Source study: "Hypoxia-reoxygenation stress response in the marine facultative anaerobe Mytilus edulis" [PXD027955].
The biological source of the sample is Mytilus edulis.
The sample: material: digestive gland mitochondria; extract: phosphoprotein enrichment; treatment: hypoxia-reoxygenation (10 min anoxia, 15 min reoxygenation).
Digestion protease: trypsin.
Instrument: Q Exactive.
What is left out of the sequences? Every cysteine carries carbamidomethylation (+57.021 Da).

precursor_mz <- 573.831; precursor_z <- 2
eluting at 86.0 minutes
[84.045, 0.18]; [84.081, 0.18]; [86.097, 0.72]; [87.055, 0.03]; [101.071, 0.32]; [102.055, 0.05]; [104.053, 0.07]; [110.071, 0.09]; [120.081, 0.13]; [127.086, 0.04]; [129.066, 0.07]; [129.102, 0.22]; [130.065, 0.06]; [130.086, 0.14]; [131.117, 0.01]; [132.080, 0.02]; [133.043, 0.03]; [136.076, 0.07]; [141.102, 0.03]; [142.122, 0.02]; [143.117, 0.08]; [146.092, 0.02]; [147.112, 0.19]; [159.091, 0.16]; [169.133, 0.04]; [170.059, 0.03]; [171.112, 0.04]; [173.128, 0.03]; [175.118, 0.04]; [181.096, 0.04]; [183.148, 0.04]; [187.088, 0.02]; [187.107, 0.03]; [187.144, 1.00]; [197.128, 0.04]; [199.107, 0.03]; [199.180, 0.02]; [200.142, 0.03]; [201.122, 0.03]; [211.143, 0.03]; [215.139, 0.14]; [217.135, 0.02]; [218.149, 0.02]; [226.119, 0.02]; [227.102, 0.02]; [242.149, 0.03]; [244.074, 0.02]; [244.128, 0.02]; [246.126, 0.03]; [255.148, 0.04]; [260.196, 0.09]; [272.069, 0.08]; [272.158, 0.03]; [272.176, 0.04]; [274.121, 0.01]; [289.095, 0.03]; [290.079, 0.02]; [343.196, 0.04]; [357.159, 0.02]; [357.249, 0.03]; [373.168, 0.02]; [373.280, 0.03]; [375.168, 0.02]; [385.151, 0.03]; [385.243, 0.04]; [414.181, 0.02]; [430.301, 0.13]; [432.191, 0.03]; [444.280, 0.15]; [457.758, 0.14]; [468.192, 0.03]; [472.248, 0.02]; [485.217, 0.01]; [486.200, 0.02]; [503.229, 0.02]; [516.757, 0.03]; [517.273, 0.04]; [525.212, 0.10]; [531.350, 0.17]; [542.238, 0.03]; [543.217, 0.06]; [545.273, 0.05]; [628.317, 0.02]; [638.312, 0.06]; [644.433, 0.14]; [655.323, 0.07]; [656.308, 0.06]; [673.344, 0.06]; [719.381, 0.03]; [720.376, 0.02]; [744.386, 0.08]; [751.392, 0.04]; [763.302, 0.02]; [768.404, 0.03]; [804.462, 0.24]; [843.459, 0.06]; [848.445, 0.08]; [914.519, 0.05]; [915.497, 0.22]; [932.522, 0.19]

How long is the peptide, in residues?
A total of 10 residues.

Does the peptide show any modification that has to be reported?
None to report.

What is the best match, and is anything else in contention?
TLQCLTGLIK
Conf.: 0.99

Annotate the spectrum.
84.045: Q-NH3 immonium
84.081: K-NH3 immonium
86.097: L/I immonium
101.071: Q immonium
129.102: y(1)-H2O
130.086: y(1)-NH3
133.043: C(cam) immonium
143.117: internal-GL-CO
147.112: y(1)
171.112: internal-GL
187.144: a(2)
197.128: b(2)-H2O
215.139: b(2)
242.149: internal-LQ
246.126: internal-CL-CO
260.196: y(2)
272.158: internal-LTG
274.121: internal-CL
289.095: internal-QC
343.196: b(3)
357.159: internal-CLT-H2O
373.280: y(3)
375.168: internal-CLT
385.243: internal-LTGL
430.301: y(4)
432.191: internal-CLTG
457.758: y(8)-H2O^2+
485.217: b(4)-H2O
486.200: b(4)-NH3
503.229: b(4)
531.350: y(5)
644.433: y(6)
804.462: y(7)
914.519: y(8)-H2O
915.497: y(8)-NH3
932.522: y(8)

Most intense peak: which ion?
The ion a(2) gives the peak at m/z 187.144; it corresponds to the first 2 residues (TL), charge 1+, minus CO.